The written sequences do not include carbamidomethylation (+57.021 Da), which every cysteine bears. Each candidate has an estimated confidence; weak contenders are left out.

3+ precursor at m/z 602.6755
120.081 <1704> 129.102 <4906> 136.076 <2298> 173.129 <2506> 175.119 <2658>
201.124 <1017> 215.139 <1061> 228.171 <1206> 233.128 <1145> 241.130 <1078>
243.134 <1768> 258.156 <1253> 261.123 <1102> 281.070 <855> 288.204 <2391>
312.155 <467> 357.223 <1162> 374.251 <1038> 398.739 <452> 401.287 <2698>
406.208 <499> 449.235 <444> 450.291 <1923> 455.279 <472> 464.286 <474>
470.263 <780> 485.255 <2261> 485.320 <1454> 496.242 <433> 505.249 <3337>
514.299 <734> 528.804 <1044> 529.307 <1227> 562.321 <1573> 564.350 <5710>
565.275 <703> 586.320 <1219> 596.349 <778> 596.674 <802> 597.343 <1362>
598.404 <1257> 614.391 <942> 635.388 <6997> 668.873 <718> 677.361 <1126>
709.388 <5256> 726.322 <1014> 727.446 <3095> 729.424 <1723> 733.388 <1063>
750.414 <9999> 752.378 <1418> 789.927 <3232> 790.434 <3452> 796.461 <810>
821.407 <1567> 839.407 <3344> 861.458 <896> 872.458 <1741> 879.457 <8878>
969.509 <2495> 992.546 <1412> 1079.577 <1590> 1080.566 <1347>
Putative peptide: TRVKLESLEDAYILR
How sure: 99%
Modifications: none | Elemental formula: C80H136N22O25 | Calculated monoisotopic mass: 1805.0047 Da | Precursor error: -0.0 ppm | Bonds covered: 13 of 14 | Organism: Homo sapiens | Residues the ladder does not order: T1-R2
Fragment assignments: 750.41 y6+ | 879.46 y7+ | 635.39 y5+ | 564.35 y4+ | 727.45 b6+ | 401.29 y3+ | 175.12 y1+ | 173.13 internal SL-CO | 288.20 y2+ | 136.08 imm(Y) | 243.13 internal LE | 1079.58 y9+ | 485.32 b4+ | 992.55 y8+ | 598.40 b5+ | 258.16 b2+ | 529.31 b9++ isotope | 586.32 b10++ | 228.17 internal VK | 357.22 b3+ | 241.13 b2-NH3+ | 733.39 y6-NH3+ | 215.14 internal LE-CO | 528.80 b9++ | 201.12 internal SL | 796.46 b7-H2O+ | 596.67 precursor-H2O+++ | 464.29 b8++ | 455.28 b8-H2O++ | 398.74 b7-H2O++
Likely co-fragmented peptide: FDRGYISPYFINTSK/3 at m/z 603.30, with 449.24 y4+ | 562.32 y5+ | 709.39 y6+ | 752.38 b6+ | 839.41 b7+ | 969.51 y8+

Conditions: The sample analysed here came from Homo sapiens. Digestion of the proteins employed trypsin. Dissociation method: HCD.